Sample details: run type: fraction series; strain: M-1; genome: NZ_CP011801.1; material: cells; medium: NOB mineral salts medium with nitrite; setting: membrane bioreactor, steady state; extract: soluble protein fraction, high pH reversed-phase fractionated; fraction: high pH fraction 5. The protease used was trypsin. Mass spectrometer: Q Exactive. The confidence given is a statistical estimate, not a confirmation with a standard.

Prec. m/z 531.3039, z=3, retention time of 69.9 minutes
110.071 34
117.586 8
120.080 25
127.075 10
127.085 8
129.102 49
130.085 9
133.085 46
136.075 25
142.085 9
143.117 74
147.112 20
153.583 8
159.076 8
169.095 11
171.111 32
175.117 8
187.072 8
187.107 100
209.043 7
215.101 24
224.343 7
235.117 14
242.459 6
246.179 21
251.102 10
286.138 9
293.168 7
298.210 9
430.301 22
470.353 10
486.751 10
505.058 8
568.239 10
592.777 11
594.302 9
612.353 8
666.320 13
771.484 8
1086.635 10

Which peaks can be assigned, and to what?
{"a2": 143.117, "y1-H2O": 129.102, "immonium H": 110.071, "b2": 171.111, "y4": 430.301, "y2": 246.179, "y1": 147.112, "y10": 1086.635, "internal LIA": 298.210, "y1-NH3": 130.085, "y7": 771.484, "y11++": 612.353}

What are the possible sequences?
{"AVTPHSDIDLIALVK": "99%"}

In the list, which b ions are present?
b2.

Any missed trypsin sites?
The peptide contains none.

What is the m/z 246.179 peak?
mz=246.179; ion=y2; description=the last 2 residues (VK), charge 1+

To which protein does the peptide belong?
Polymerase nucleotidyl transferase domain-containing protein (NITMOv2_1696, A0A0K2GAX1), residues 68 to 82.